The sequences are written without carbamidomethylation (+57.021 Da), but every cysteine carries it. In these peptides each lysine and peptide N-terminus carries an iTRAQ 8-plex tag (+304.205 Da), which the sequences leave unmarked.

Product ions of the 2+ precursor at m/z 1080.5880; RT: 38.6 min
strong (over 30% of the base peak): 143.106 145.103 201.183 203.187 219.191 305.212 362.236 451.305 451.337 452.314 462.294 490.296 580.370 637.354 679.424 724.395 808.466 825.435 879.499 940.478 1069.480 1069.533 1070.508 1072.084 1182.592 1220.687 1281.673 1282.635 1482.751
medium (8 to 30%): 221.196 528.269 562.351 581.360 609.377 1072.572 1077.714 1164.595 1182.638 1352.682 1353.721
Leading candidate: GQFSTDELVAEVEK [0.99]
Molecular formula: C81[13C]14H154N22[15N]2O32
Precursor mass error: +2.0 ppm
Explained intensity: 55%
Measured neutral mass: 2159.161 Da
Matched peaks:
  305.21 intact tag
  362.24 b1
  462.29 a2
  490.30 b2
  562.35 y2-18
  580.37 y2
  609.38 a3
  637.35 b3
  679.42 y3
  724.40 b4
  808.47 y4
  825.44 b5
  879.50 y5
  940.48 b6
  1072.08 prec-17^2
  1164.60 b8-18
  1182.59 b8
  1220.69 y8
  1281.67 b9
  1352.68 b10

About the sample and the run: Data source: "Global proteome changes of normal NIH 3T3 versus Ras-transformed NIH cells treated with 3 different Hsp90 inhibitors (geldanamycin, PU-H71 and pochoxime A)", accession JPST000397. Sample organism: Mus musculus. Cleaved with trypsin. The spectra were recorded on TripleTOF 5600.